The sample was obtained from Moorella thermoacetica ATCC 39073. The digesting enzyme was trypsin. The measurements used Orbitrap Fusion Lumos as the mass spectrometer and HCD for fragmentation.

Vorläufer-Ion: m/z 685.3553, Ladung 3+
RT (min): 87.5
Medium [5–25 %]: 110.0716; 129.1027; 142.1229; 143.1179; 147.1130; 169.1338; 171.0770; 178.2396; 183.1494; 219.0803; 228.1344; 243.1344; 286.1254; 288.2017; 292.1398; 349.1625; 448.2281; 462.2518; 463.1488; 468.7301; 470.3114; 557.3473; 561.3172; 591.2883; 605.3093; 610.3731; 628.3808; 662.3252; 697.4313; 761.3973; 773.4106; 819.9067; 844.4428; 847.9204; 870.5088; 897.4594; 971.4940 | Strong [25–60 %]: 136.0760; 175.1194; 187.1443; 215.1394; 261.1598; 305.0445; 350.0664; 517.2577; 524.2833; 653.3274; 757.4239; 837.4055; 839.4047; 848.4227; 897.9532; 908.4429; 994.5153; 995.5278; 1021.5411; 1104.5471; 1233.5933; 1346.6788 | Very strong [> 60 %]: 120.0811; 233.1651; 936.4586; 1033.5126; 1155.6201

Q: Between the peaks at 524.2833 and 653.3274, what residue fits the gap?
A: The gap amounts to 129.0441; the matching residue is glutamate (E) at residue mass 129.0426.

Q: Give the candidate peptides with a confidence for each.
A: LFVGPGHLEAPPWESVYR [99%]

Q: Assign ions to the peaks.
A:
mz,ion
110.07,immonium H
120.08,immonium F
136.08,immonium Y
175.12,y1
215.14,internal LE-CO
233.17,a2
243.13,internal LE
261.16,b2
292.14,internal PGH
349.16,internal GPGH
468.73,y7++
517.26,y8++
524.28,y4
605.31,internal PGHLEA
653.33,y5
839.40,y6
847.92,y15++
848.42,y15++ 13C
897.46,y16++
897.95,y16++ 13C
936.46,y7
1021.54,b10
1033.51,y8
1104.55,y9
1233.59,y10
1346.68,y11

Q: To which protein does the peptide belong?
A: Cytoplasmic chaperone TorD (Moth_1379, Q2RIP7), residues 86 to 103 (other genes whose proteins hold it: 2).

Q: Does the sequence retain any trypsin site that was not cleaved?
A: No, none.

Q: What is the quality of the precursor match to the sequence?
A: The calculated m/z comes out at 685.3547, for an error of +0.9 ppm.

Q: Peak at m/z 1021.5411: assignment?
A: Ion: b10. m/z: 1021.5411. Corresponds to the first 10 residues (LFVGPGHLEA), charge 1+.